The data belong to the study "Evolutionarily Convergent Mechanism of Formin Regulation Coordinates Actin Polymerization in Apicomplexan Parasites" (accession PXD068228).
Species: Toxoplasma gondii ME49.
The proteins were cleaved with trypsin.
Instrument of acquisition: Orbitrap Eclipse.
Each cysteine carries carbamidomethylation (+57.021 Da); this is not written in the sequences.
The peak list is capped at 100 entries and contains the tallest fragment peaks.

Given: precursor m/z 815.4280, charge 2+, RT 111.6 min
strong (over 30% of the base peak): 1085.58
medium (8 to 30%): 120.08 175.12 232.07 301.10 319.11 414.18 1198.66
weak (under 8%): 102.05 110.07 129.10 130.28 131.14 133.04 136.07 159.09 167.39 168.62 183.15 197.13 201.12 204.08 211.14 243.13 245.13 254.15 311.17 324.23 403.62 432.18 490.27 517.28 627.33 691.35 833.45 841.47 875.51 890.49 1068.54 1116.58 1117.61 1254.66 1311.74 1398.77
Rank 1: CASLLPFLLNYYR
Match confidence: almost certain, 99%
Not ruled out: -
Mods: only the fixed ones | Chemical formula: C77H116N18O19S | Theoretical neutral mass: 1628.8385 Da | Intensity explained: 72% | Bond coverage: 5 of 12 | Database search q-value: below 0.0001 | Source protein: PDI family protein (TGME49_232410, A0A125YMM3) | Protein positions: 85-97 | Stretches of unproven order: C1-A2, P6-Y12
Matched peaks:
immonium F: 120.08
a1: 133.04
immonium Y: 136.07
y1: 175.12
internal LP-CO: 183.15
internal SL: 201.12
a2: 204.08
internal LP: 211.14
b2: 232.07
internal PF: 245.13
b3-H2O: 301.10
b3: 319.11
internal LLP: 324.23
b4-H2O: 414.18
b4: 432.18
y8-NH3: 1068.54
y8: 1085.58
y9: 1198.66
y10: 1311.74
y11: 1398.77